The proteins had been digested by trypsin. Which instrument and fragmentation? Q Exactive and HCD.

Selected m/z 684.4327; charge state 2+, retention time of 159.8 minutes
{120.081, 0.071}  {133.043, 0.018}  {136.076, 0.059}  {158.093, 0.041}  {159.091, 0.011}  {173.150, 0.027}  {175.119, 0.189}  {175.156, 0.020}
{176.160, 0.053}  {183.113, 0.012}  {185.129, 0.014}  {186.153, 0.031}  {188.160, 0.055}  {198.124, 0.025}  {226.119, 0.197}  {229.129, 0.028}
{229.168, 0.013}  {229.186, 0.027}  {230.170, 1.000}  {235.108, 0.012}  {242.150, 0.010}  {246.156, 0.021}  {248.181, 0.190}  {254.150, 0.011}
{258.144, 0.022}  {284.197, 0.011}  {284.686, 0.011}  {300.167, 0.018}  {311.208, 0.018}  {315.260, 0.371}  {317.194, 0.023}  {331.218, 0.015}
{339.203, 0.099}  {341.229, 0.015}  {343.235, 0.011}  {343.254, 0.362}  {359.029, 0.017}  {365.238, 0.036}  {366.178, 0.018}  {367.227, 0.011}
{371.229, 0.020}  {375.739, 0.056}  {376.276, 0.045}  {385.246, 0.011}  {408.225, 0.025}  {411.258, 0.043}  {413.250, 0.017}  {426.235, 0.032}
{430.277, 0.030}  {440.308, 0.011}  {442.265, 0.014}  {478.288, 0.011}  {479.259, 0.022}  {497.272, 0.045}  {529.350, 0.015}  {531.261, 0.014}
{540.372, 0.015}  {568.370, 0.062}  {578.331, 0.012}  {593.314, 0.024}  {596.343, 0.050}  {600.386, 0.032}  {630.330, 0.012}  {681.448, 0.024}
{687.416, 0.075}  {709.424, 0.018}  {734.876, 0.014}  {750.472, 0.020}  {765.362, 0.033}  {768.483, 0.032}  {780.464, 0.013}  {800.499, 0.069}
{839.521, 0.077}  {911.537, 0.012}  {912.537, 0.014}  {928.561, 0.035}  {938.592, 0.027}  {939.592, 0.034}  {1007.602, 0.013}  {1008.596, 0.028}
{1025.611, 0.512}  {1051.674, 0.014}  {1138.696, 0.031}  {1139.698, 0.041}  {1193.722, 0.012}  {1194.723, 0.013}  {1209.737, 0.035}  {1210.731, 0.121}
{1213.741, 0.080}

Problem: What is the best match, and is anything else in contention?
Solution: [+229.1629]-LPQISAVLAAR
Reliability: 99%

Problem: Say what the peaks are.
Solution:
* 175.12 = y1
* 246.16 = y2
* 317.19 = y3
* 430.28 = y4
* 529.35 = y5
* 600.39 = y6
* 687.42 = y7
* 800.50 = y8
* 928.56 = y9
* 1025.61 = y10
* 343.25 = b1
* 440.31 = b2
* 568.37 = b3
* 681.45 = b4
* 768.48 = b5
* 839.52 = b6
* 938.59 = b7
* 1051.67 = b8
* 158.09 = y1-NH3
* 229.13 = y2-NH3
* 300.17 = y3-NH3
* 413.25 = y4-NH3
* 911.54 = y9-NH3
* 1007.60 = y10-H2O
* 750.47 = b5-H2O
* 315.26 = a1
* 540.37 = a3
* 185.13 = int. LA
* 198.12 = int. PQ-CO
* 226.12 = int. PQ
* 242.15 = int. QI
* 258.14 = int. SAV
* 284.20 = int. AVL
* 339.20 = int. PQI
* 371.23 = int. ISAV
* 426.24 = int. PQIS
* 497.27 = int. PQISA
* 596.34 = int. PQISAV
* 230.17 = tag ion
* 912.54 = y9-NH3 isotope

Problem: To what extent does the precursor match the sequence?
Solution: m/z (calc) = 684.4322; error = +0.7 ppm.